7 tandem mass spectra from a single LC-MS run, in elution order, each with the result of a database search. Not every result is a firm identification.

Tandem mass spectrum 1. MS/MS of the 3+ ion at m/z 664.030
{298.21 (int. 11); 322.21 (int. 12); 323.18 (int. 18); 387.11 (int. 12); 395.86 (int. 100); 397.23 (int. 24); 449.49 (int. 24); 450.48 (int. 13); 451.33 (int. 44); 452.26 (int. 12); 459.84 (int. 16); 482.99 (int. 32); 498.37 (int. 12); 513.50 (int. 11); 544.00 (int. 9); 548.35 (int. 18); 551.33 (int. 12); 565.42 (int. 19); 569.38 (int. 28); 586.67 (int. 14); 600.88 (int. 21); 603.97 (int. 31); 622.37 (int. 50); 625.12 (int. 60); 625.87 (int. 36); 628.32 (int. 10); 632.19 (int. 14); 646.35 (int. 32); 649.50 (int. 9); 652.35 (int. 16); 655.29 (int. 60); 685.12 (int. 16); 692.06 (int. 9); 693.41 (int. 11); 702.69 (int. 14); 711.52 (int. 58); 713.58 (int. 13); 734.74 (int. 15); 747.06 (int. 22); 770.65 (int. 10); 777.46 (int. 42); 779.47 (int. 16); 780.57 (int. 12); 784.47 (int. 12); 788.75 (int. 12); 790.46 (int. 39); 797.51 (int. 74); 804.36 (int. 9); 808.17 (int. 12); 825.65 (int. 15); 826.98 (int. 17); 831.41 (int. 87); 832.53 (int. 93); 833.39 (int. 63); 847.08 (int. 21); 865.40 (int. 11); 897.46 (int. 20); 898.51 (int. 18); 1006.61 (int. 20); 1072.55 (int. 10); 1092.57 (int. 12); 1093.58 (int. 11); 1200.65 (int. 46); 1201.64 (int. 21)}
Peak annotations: [(395.86, "y5^2+"), (797.51, "y12^2+"), (711.52, "y10^2+"), (622.37, "y3"), (1200.65, "b11"), (451.33, "y1"), (790.46, "y5"), (603.97, "y8^2+"), (569.38, "b6"), (397.23, "b4"), (747.06, "y11^2+"), (600.88, "b11^2+"), (1201.64, "b11 iso1"), (847.08, "y13^2+"), (565.42, "y2"), (548.35, "y2-NH3"), (685.12, "b13^2+"), (459.84, "y6^2+"), (713.58, "b14^2+"), (551.33, "b6-H2O"), (452.26, "y1 iso1"), (784.47, "b8"), (498.37, "b5"), (298.21, "b3"), (693.41, "y4"), (770.65, "b15^2+"), (1072.55, "b10"), (649.50, "b12^2+")]
Match: ALLVTASQC(cam)QQPAGNK(tmtpro)
Estimated confidence: secure, 99%

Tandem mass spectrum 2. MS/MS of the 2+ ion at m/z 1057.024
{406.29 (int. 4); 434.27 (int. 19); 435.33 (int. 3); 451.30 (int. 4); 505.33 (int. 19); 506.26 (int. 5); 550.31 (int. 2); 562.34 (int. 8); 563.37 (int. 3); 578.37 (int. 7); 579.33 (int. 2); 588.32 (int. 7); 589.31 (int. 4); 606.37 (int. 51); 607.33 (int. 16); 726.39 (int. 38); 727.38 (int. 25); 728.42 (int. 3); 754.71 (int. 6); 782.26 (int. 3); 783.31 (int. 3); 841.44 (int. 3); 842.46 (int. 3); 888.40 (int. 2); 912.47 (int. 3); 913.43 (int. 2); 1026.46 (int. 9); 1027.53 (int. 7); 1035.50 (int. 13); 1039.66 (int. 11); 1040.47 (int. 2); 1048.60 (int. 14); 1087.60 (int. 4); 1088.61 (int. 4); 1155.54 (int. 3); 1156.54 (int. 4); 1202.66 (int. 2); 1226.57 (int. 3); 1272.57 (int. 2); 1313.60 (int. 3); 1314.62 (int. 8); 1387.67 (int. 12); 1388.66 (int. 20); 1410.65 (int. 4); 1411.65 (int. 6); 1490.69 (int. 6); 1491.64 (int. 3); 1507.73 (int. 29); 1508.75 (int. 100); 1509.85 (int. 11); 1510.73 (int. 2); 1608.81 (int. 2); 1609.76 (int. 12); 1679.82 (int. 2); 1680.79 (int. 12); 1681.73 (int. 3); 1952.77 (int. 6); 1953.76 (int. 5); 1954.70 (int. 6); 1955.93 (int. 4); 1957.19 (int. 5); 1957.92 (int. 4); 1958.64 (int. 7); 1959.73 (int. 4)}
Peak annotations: [(606.37, "b3"), (726.39, "y6"), (1507.73, "y14"), (434.27, "b1"), (505.33, "b2"), (607.33, "b3 iso1"), (1387.67, "b11"), (1026.46, "y9"), (1027.53, "y9 iso1"), (588.32, "b3-H2O"), (1490.69, "y14-NH3"), (506.26, "b2 iso1"), (406.29, "a1"), (451.30, "y3"), (1410.65, "y13"), (1087.60, "b8"), (435.33, "b1 iso1"), (1155.54, "y10"), (1313.60, "y12"), (1226.57, "y11"), (1491.64, "y14-NH3 iso1"), (912.47, "y8"), (841.44, "y7"), (1608.81, "y15"), (1679.82, "y16"), (1272.57, "b10")]
Match: (tmtpro)-EATPPSAENAN(deam)SSTLYR
Estimated confidence: secure, 99%

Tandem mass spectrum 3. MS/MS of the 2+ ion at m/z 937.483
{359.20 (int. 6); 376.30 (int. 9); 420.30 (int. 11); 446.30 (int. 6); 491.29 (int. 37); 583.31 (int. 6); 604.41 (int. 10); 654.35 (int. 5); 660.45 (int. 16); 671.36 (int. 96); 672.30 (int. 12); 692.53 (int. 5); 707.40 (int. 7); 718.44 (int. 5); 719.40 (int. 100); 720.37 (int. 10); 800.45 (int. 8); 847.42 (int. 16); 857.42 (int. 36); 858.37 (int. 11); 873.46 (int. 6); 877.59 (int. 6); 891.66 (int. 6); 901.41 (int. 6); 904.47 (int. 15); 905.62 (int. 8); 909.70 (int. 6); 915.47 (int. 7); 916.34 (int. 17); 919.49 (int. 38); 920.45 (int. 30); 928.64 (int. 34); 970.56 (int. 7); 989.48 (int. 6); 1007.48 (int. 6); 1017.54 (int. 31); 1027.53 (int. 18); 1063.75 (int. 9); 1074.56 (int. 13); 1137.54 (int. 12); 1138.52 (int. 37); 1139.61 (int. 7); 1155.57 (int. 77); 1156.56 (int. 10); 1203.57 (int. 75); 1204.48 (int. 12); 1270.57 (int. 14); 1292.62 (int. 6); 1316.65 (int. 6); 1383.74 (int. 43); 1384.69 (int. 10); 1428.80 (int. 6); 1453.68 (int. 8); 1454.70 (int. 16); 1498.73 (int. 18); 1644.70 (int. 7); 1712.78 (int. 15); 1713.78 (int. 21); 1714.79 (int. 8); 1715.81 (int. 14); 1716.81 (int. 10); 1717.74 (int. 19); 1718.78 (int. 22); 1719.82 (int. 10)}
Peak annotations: [(719.40, "b4"), (671.36, "y6"), (1155.57, "y11"), (1203.57, "b9"), (1383.74, "y13"), (1138.52, "y11-NH3"), (491.29, "b2"), (857.42, "y8"), (928.64, "p-H2O^2+"), (1017.54, "b7"), (1498.73, "y14"), (1027.53, "y10"), (847.42, "b5"), (904.47, "b6"), (1270.57, "y12"), (1074.56, "b8"), (672.30, "y6 iso1"), (1204.48, "b9 iso1"), (1137.54, "y11-H2O"), (420.30, "y8-H2O^2+"), (858.37, "y8 iso1"), (720.37, "b4 iso1"), (1384.69, "y13 iso1"), (604.41, "b3"), (1156.56, "y11 iso1"), (376.30, "b1"), (800.45, "y7"), (905.62, "b6 iso1"), (970.56, "y9"), (1139.61, "y11-NH3 iso1"), (989.48, "a7"), (1428.80, "b11"), (446.30, "y4"), (359.20, "y3"), (654.35, "y6-NH3"), (692.53, "y13^2+")]
Match: (tmtpro)-ADLN(deam)QGIGEPQSPSR
Estimated confidence: secure, 99%

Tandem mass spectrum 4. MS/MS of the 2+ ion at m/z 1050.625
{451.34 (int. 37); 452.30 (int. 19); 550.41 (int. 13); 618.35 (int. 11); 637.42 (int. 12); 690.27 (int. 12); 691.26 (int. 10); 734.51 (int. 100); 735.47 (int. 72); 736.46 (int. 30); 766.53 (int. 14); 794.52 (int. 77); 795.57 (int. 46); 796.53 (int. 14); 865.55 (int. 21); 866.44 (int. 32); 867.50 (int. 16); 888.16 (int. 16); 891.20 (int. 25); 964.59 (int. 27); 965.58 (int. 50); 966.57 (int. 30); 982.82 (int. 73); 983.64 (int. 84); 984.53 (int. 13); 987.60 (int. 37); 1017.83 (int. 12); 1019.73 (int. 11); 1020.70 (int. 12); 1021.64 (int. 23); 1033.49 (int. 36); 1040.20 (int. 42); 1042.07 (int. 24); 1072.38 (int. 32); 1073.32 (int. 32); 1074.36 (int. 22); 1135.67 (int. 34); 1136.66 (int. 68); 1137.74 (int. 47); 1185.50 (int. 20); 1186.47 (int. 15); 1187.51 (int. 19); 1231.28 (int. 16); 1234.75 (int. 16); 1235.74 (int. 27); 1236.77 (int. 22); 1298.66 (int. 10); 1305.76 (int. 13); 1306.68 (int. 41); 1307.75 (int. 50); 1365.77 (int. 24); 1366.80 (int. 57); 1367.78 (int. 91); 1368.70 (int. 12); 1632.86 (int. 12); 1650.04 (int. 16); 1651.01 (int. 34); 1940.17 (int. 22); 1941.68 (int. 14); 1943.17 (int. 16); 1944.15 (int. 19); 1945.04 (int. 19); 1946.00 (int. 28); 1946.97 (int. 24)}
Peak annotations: [(734.51, "y4"), (794.52, "b2"), (795.57, "b2 iso1"), (451.34, "y1"), (1135.67, "b5"), (964.59, "y6"), (1365.77, "b7"), (865.55, "y5"), (1234.75, "b6"), (766.53, "a2"), (550.41, "y2"), (1305.76, "y9"), (637.42, "y3"), (1020.70, "b4")]
Match: (tmtpro)-GK(tmtpro)PEDVMPSVK(tmtpro) at M+1
Estimated confidence: secure, 99%

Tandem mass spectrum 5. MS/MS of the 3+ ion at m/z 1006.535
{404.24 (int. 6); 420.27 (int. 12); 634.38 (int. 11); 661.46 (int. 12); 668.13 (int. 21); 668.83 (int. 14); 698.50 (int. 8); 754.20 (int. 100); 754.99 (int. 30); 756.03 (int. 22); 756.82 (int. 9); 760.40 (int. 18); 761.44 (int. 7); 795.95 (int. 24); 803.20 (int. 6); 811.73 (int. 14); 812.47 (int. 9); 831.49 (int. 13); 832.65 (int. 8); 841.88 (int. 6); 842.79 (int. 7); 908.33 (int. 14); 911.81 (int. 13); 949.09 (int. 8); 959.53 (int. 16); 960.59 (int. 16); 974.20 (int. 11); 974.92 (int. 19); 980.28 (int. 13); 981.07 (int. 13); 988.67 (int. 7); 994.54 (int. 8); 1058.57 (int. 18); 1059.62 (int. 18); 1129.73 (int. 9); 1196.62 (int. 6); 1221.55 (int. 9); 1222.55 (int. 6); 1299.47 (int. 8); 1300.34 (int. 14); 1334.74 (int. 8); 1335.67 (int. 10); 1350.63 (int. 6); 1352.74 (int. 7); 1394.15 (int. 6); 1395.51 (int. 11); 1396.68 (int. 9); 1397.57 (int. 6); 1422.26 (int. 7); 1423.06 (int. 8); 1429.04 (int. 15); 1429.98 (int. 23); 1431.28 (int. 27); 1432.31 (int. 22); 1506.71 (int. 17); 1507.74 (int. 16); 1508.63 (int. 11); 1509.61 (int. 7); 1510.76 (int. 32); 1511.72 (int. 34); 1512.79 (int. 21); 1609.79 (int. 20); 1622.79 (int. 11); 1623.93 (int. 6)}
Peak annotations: [(754.20, "y10^2+"), (1511.72, "b12 iso1"), (1510.76, "b12"), (668.13, "y8^2+"), (1058.57, "b8"), (760.40, "b5"), (1506.71, "y10"), (1507.74, "y10 iso1"), (959.53, "b7"), (811.73, "y11^2+"), (980.28, "y14^2+"), (831.49, "b6"), (911.81, "y13^2+"), (420.27, "b1"), (661.46, "b4"), (1221.55, "y7"), (1299.47, "y21^2+"), (1334.74, "y8"), (698.50, "b11^2+"), (832.65, "b6 iso1"), (761.44, "b5 iso1"), (1222.55, "y7 iso1"), (841.88, "b14^2+"), (1196.62, "b20-H2O^2+")]
Match: (tmtpro)-DLGAVAQVHAEN(deam)GDIVEEEQK(tmtpro)R at M+1
Estimated confidence: favoured, 65%

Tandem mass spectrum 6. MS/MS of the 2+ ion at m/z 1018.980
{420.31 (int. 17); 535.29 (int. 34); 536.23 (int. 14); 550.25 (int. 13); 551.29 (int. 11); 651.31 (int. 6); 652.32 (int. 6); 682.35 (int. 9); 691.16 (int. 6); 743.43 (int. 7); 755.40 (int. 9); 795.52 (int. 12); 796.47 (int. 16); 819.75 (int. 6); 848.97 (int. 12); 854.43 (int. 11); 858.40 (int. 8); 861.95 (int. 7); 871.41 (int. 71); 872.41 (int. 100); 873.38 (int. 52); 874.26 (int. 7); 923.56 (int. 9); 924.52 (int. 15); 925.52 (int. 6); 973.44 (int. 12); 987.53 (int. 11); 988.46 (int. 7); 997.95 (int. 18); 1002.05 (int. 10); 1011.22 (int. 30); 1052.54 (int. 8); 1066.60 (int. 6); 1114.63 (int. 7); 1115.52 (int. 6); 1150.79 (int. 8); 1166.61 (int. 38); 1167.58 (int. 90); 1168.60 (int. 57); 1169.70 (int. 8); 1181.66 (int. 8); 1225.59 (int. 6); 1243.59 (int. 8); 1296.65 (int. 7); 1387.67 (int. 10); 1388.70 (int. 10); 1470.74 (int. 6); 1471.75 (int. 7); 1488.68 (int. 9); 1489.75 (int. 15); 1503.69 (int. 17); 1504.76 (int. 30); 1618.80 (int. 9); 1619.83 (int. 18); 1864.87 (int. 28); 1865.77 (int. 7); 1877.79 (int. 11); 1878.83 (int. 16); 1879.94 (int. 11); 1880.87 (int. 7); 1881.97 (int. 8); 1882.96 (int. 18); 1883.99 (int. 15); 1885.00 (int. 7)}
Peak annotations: [(871.41, "y7"), (1166.61, "b7"), (535.29, "b2"), (420.31, "b1"), (796.47, "y6-H2O"), (536.23, "b2 iso1"), (550.25, "y4"), (795.52, "b4"), (854.43, "y7-NH3"), (682.35, "b3"), (923.56, "b5"), (1114.63, "y9"), (651.31, "y5"), (1225.59, "y10-NH3"), (1470.74, "b10-NH3")]
Match: (tmtpro)-DDFLQQN(deam)GYTPYDR
Estimated confidence: probable, 95%

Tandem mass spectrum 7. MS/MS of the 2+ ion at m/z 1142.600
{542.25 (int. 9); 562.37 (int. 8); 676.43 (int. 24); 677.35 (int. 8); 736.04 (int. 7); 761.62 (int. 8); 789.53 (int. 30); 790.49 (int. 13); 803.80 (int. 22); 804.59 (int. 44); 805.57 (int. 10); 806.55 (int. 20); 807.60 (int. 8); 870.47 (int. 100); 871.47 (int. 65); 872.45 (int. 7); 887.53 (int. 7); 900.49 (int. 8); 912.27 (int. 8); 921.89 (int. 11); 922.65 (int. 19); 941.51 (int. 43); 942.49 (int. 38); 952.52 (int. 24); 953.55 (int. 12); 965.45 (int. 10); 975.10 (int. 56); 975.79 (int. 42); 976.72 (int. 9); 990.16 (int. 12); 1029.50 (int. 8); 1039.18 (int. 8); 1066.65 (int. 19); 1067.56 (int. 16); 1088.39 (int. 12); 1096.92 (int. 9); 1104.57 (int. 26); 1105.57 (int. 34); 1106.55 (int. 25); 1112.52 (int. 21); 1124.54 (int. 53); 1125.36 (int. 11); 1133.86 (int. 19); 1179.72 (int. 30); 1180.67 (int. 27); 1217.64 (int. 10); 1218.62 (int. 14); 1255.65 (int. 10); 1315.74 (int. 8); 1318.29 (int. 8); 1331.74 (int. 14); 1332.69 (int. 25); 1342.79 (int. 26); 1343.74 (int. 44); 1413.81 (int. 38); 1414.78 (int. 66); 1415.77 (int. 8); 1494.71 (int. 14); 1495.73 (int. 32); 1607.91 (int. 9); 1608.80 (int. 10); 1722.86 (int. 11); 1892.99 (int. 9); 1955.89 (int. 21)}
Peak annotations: [(870.47, "y9"), (1414.78, "b10"), (871.47, "y9 iso1"), (1343.74, "b9"), (941.51, "y10"), (1495.73, "y14"), (789.53, "b5"), (1180.67, "b8"), (1104.57, "y11"), (1332.69, "y13"), (676.43, "b4"), (952.52, "b6"), (1955.89, "b16"), (1133.86, "p-H2O^2+"), (1067.56, "b7"), (1494.71, "b11-NH3"), (790.49, "b5 iso1"), (953.55, "b6 iso1"), (1722.86, "y16"), (1608.80, "y15"), (1217.64, "y12"), (1892.99, "y18"), (542.25, "y6"), (1415.77, "b10 iso1"), (677.35, "b4 iso1"), (562.37, "b3"), (761.62, "a5")]
Match: (tmtpro)-SGLNIYN(deam)LYAPC(cam)AGGVPGR
Estimated confidence: uncertain, 55%
Not ruled out: (tmtpro)-SGLNIYNLYAPC(cam)AGGVPGR at M+1 - outside chance, 25%; (tmtpro)-SGLN(deam)IYNLYAPC(cam)AGGVPGR - outside chance, 10%
The 1 Da shift has two readings: isotope or deamidation.

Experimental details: The origin of the sample is Rattus norvegicus. Proteome and phosphoproteome of rat supraoptic nucleus (neuronal cell bodies) and neurointermediate lobe (axonal terminals) were compared between control rats and rats water-deprived for 48 hours. Samples were TMTpro 16-plex labelled, pooled and fractionated by high pH reversed-phase chromatography before LC-MS/MS. Digestion: trypsin. Peptides were fragmented with CID and the spectra were recorded on Orbitrap Fusion Lumos. The fragment scans are low resolution (about ±0.5 m/z).